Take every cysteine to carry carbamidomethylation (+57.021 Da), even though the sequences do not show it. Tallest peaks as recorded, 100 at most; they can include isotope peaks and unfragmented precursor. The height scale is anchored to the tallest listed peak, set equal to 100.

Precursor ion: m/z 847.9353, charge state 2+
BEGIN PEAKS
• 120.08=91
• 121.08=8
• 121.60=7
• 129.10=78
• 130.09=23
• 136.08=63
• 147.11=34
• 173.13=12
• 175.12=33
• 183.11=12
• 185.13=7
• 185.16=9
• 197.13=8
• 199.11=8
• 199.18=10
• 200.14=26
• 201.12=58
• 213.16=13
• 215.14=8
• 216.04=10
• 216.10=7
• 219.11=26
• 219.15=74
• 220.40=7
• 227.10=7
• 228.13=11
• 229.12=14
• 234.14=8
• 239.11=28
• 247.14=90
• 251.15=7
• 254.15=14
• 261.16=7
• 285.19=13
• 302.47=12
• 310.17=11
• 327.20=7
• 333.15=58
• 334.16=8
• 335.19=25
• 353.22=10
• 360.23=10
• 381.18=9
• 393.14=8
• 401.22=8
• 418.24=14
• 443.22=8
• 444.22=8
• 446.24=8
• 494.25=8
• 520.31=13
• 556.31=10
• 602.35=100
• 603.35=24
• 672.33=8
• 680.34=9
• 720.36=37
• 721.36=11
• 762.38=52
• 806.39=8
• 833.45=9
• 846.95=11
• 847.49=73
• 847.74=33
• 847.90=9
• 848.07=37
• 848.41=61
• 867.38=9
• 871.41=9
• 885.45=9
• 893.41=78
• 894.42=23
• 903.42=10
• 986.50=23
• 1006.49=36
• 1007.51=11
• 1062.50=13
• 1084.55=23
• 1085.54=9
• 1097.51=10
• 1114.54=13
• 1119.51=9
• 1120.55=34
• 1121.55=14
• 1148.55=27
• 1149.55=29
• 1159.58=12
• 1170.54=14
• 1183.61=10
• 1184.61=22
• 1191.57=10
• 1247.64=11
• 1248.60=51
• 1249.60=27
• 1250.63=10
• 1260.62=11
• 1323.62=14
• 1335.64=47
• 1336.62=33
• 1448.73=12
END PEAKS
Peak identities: 602.35 = y(6), 120.08 = imm(F), 247.14 = b(2), 129.10 = y(1)-H2O, 893.41 = y(8), 219.15 = a(2), 201.12 = internal LS, 762.38 = y(7), 1248.60 = y(12), 1335.64 = y(13), 1006.49 = y(9), 1120.55 = y(10), 147.11 = y(1), 1249.60 = y(12) M+1, 200.14 = internal NI-CO, 335.19 = y(3), 603.35 = y(6) M+1, 894.42 = y(8) M+1, 130.09 = y(1)-NH3, 1121.55 = y(10) M+1, 213.16 = internal VL, 1448.73 = y(14), 173.13 = internal LS-CO, 183.11 = internal LS-H2O, 1007.51 = y(9) M+1, 228.13 = internal NI, 1191.57 = y(11), 360.23 = b(3), 185.16 = internal VL-CO, 234.14 = y(2), 672.33 = b(7)-NH3, 121.08 = imm(F) M+1, 215.14 = internal LT, 197.13 = internal LT-H2O, 216.10 = internal SGA
Rank 1: FVLSGANIMCPGLTSK
How sure: 0.99
Calculated monoisotopic mass: 1693.8531 Da; Share of listed intensity explained: 51%; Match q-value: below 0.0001; Protein: PUA domain-containing protein (100117852, A0A7M7G8K6); Residues: 105-120; Protein's organism: Nasonia vitripennis; Order taken from the database: F1-V2, P11-L13

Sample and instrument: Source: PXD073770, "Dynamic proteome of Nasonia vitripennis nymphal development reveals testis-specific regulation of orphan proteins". The biological material was derived from Nasonia vitripennis. Digest: trypsin. Tandem mass spectra were obtained on Q Exactive HF.